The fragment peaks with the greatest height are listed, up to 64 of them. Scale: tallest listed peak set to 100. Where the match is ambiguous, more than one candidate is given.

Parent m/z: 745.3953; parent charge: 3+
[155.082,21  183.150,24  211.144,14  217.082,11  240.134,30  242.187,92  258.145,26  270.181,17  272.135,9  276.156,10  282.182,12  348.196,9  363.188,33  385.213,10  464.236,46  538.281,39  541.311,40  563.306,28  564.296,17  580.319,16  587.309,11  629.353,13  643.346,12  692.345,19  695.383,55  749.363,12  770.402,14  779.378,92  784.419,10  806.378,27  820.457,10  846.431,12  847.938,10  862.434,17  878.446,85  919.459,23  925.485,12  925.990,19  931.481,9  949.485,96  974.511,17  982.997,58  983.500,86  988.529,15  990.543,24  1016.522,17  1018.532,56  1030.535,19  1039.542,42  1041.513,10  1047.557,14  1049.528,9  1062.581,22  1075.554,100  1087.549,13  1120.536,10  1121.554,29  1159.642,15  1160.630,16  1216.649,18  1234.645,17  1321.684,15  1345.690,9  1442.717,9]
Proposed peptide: [Carbamidomethyl]-VLDRPGPPEGPLAVSEVTSEK 85%; else something unlisted 15%
Modifications: carbamidomethylation on the N-terminus
Theoretical neutral mass: 2233.1590 Da
Precursor error: +2.3 ppm
Matched intensity: 78%
Measured neutral mass: 2233.164 Da
Residues whose order the peaks leave open: P5-G6, E20-K21
Annotated peaks: 155.082 internal PG | 183.150 internal PL-CO | 211.144 internal PL | 217.082 internal SE | 242.187 a2 | 258.145 y2-H2O | 270.181 b2 | 272.135 internal DR | 276.156 y2 | 282.182 internal PLA | 348.196 b6²⁺ | 363.188 y3 | 385.213 b3 | 464.236 y4 | 538.281 b10²⁺ | 541.311 b4 | 563.306 y5 | 580.319 y11²⁺ | 643.346 b12²⁺ | 692.345 y6 | 695.383 b6 | 770.402 y15²⁺ | 779.378 y7 | 878.446 y8 | 925.485 y18²⁺ | 925.990 y18²⁺ isotope | 931.481 y9-H2O | 949.485 y9 | 982.997 y19²⁺ | 983.500 y19²⁺ isotope | 990.543 a9 | 1018.532 b9 | 1030.535 y20-H2O²⁺ | 1039.542 y20²⁺ | 1047.557 a10 | 1062.581 y10 | 1075.554 b10 | 1216.649 y12 | 1345.690 y13 | 1442.717 y14

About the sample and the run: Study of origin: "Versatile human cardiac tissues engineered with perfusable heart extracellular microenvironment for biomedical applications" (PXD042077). Species of origin: Sus scrofa domesticus. Recorded for this sample: material: decellularized heart extracellular matrix hydrogel. Proteolytic enzyme: trypsin. Spectra were recorded on Q Exactive HF using HCD fragmentation.